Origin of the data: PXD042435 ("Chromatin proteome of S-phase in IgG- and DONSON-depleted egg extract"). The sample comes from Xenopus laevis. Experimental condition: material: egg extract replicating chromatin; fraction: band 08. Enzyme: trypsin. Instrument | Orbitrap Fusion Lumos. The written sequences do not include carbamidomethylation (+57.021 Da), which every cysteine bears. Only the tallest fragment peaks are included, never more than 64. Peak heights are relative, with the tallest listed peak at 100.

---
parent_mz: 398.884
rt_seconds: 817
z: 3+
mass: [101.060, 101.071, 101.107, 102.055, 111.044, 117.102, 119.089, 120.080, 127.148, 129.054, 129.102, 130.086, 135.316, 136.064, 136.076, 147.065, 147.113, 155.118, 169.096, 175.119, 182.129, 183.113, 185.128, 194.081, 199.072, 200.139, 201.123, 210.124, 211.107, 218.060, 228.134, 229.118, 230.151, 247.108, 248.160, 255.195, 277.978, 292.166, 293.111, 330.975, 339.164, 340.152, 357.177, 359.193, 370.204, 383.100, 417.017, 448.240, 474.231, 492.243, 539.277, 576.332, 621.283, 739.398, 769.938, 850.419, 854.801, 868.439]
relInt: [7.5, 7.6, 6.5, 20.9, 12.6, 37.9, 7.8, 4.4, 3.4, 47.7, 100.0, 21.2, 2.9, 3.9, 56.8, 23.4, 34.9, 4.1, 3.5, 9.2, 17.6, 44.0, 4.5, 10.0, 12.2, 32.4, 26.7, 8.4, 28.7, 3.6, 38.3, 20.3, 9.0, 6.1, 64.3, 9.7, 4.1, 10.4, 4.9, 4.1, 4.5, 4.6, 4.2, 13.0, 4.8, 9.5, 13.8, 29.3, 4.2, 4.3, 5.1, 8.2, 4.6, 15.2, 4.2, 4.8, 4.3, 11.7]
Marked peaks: y1+ +K at 147.11; y2+ +T at 248.16; y4+ +AE at 448.24; y5+ +K at 576.33; y6+ +Y at 739.40; y6++ at 370.20; y7+ +E at 868.44; b2+ +VQ at 228.13; y1-H2O+ at 129.10; y1-NH3+ at 130.09; y2-H2O+ at 230.15; y3-H2O+ at 359.19; y9-H2O++ at 539.28; b2-H2O+ at 210.12; b2-NH3+ at 211.11; a2+ at 200.14; VE-CO internal at 201.12; VE internal at 229.12; YK internal at 292.17; EY internal at 293.11; QVE-H2O internal at 339.16; QVE internal at 357.18; EYKA internal at 492.24; immonium Q at 101.07; immonium K at 101.11; immonium E at 102.06; immonium Y at 136.08
Call: VQVEYKAETK [99%]
Modified residues: none
Molecular formula: C53H87N13O18
Monoisotopic mass: 1193.6292 Da
Matched intensity: 64%
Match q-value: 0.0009